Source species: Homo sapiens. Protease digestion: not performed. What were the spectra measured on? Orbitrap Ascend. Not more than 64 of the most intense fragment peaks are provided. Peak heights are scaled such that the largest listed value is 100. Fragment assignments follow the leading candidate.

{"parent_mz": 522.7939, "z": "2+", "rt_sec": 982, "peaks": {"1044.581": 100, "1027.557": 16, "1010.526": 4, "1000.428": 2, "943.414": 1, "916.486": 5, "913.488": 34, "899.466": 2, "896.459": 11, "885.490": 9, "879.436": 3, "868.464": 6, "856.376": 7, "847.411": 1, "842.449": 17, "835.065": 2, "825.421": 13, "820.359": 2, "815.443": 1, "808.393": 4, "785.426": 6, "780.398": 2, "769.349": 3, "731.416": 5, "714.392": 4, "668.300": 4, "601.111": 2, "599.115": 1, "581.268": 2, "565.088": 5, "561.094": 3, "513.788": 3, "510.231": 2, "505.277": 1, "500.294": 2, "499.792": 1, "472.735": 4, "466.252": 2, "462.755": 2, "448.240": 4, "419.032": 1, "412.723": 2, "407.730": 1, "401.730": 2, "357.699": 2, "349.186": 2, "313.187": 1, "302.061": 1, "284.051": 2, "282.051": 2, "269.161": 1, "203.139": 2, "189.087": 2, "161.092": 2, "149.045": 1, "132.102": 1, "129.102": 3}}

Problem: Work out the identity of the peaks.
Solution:
mz,ion
132.102,y1
203.139,y2
313.187,y3-18
349.186,b6-17(2+)
357.699,b6(2+)
412.723,b7-18(2+)
448.240,b8-18(2+)
513.788,p-18(2+)
714.392,b6
815.443,y7
825.421,b7-17
842.449,b7
885.490,a8
896.459,b8-17
899.466,y8-17
913.488,b8
916.486,y8
1044.581,p

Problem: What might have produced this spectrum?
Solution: KTREAQQAL 0.99

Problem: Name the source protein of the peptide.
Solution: Laminin subunit gamma-1 (LAMC1, P11047), residues 1404 to 1412.

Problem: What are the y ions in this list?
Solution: y1, y2, y7 and y8.

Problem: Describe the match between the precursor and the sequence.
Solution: A theoretical m/z of 522.7935 puts the error at +0.9 ppm.

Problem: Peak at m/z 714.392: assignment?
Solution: The ion at m/z 714.392 is b6, corresponding to the first 6 residues (KTREAQ), charge 1+.